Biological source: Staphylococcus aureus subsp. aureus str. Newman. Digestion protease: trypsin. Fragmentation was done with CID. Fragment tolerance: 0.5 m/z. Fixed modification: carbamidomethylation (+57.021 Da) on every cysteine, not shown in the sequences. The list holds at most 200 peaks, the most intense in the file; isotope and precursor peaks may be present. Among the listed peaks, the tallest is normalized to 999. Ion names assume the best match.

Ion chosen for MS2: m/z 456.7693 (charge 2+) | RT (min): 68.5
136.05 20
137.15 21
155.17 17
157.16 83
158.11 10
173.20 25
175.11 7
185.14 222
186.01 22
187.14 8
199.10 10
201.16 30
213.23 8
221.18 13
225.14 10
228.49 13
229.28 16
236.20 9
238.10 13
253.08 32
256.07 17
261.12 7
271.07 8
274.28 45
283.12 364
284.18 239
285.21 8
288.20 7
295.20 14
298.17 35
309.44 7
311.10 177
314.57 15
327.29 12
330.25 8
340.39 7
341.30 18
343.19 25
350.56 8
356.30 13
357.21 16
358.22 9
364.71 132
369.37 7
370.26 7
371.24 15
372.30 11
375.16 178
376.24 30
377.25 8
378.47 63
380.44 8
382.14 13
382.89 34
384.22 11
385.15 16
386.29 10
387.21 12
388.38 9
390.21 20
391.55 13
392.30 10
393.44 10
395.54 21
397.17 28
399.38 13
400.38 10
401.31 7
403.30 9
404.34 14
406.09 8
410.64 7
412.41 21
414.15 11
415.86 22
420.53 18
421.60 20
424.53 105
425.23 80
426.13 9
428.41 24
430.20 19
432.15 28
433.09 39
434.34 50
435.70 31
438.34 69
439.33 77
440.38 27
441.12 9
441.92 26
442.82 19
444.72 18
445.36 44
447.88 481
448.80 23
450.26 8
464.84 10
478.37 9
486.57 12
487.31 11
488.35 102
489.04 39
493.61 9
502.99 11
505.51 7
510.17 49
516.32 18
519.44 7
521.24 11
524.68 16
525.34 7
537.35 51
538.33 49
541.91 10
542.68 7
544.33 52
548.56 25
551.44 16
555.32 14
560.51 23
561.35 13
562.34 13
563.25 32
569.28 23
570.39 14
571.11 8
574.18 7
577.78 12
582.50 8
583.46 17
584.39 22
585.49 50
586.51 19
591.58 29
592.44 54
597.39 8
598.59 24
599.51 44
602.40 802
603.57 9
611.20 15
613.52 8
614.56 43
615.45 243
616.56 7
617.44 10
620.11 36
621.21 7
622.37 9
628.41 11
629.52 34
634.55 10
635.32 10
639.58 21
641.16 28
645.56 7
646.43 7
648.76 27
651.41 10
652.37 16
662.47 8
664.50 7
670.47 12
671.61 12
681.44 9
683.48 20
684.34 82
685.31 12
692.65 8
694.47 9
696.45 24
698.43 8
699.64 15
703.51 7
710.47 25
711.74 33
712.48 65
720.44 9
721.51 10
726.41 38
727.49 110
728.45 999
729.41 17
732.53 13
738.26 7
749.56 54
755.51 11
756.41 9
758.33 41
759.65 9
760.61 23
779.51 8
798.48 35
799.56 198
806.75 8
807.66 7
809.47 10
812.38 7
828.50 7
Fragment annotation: y1-H2O = 137.15 | a2 = 157.16 | b2 = 185.14 | y2 = 284.18 | b3 = 298.17 | y6^2+ = 364.71 | precursor-H2O^2+ = 447.88 | a5 = 488.35 | y4 = 544.33 | y5 = 615.45 | y5 M+1 = 616.56 | y6-H2O = 710.47 | y6 = 728.45 | y6 M+1 = 729.41 | y7 = 799.56
Top candidate: IALAM(+15.99)IEK(+8.01)
P(correct): 99%
PTMs: oxidation on M5 and a heavy SILAC label on K8
Precursor error: -0.1 ppm
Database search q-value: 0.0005
Source protein: Cysteine synthase (cysK, P63870)